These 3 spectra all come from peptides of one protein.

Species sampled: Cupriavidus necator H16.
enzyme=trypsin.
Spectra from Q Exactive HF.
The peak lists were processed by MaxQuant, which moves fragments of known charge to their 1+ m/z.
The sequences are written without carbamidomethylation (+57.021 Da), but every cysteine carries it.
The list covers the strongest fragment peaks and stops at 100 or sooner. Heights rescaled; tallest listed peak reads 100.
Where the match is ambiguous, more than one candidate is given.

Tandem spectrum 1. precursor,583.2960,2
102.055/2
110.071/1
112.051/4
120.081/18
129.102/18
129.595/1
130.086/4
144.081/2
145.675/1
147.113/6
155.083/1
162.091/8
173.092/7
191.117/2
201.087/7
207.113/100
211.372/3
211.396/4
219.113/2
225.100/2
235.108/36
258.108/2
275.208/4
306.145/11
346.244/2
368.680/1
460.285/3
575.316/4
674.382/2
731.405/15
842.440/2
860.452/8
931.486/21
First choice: SFAEGVDNAKK, firm
Fragment matches: {"immonium E": 102.06, "immonium F": 120.08, "y1-H2O": 129.10, "y1-NH3": 130.09, "y1": 147.11, "internal AE-CO": 173.09, "internal FA-CO": 191.12, "internal AE": 201.09, "a2": 207.11, "internal FA": 219.11, "b2": 235.11, "internal AEG": 258.11, "y2": 275.21, "b3": 306.15, "y3": 346.24, "y4": 460.29, "y5": 575.32, "y6": 674.38, "y7": 731.41, "y8-H2O": 842.44, "y8": 860.45, "y9": 931.49}

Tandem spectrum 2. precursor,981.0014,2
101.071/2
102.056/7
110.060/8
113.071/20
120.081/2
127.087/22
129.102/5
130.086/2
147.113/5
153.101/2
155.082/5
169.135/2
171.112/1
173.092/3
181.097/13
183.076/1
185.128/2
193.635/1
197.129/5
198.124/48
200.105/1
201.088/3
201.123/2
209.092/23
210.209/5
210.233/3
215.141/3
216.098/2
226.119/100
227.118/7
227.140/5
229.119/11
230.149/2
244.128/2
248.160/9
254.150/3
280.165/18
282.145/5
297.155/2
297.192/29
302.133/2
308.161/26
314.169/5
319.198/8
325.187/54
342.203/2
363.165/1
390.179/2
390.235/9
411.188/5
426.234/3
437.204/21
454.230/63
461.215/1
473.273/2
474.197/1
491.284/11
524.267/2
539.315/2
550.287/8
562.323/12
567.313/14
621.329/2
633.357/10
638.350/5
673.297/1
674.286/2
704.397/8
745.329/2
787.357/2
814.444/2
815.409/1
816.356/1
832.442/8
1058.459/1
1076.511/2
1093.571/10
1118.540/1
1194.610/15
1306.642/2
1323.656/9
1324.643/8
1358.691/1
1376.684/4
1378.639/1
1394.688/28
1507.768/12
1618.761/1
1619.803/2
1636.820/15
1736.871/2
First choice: [+26.0157]-QAVEIAETNFQAAATAATK, good
Fragment matches: {"immonium Q": 101.07, "immonium E": 102.06, "immonium F": 120.08, "a1": 127.09, "y1-H2O": 129.10, "y1-NH3": 130.09, "y1": 147.11, "b1": 155.08, "internal AV": 171.11, "internal AT": 173.09, "internal AE-H2O": 183.08, "internal IA": 185.13, "a2": 198.12, "internal QA": 200.11, "internal AE": 201.09, "internal VE-CO": 201.12, "b2-NH3": 209.09, "internal TN": 216.10, "b2": 226.12, "internal VE": 229.12, "y2-H2O": 230.15, "internal AAT": 244.13, "y2": 248.16, "a3": 297.19, "internal AET": 302.13, "b3-NH3": 308.16, "internal EIA": 314.17, "y3": 319.20, "b3": 325.19, "internal VEI": 342.20, "internal TNF": 363.17, "internal NFQ": 390.18, "y4": 390.24, "a4": 426.23, "b4-NH3": 437.20, "b4": 454.23, "internal NFQA": 461.22, "y5-H2O": 473.27, "y5": 491.28, "a5": 539.32, "b5-NH3": 550.29, "y6": 562.32, "b5": 567.31, "b6-NH3": 621.33, "y7": 633.36, "b6": 638.35, "y8": 704.40, "y9-H2O": 814.44, "y11": 1093.57, "y12": 1194.61, "y13-NH3": 1306.64, "y13": 1323.66, "y14-H2O": 1376.68, "y14": 1394.69, "y15": 1507.77, "y16-NH3": 1619.80, "y16": 1636.82}

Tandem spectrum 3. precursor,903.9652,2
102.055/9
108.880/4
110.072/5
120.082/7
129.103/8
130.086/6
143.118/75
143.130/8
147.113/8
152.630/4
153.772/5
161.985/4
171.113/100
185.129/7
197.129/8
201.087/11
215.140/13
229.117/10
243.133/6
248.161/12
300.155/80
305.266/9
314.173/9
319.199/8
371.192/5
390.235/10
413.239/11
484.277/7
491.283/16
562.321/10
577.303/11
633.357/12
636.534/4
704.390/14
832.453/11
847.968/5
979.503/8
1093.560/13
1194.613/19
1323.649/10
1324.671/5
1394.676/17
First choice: AVEIAETNFQAAATAATK, firm
Fragment matches: {"immonium E": 102.06, "immonium F": 120.08, "y1-H2O": 129.10, "y1-NH3": 130.09, "a2": 143.12, "y1": 147.11, "b2": 171.11, "internal IA": 185.13, "internal AE": 201.09, "internal EI-CO": 215.14, "internal VE": 229.12, "internal EI": 243.13, "y2": 248.16, "b3": 300.16, "internal EIA": 314.17, "y3": 319.20, "y4": 390.24, "b4": 413.24, "b5": 484.28, "y5": 491.28, "y6": 562.32, "y7": 633.36, "y8": 704.39, "y9": 832.45, "y11": 1093.56, "y12": 1194.61, "y13": 1323.65}

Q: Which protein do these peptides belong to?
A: Phasin (phaP1, Q0KBV4).

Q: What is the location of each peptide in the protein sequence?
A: SFAEGVDNAKK (44-54), QAVEIAETNFQAAATAATK (154-172), AVEIAETNFQAAATAATK (155-172).

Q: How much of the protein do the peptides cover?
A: They cover 30 of 192 residues (16%).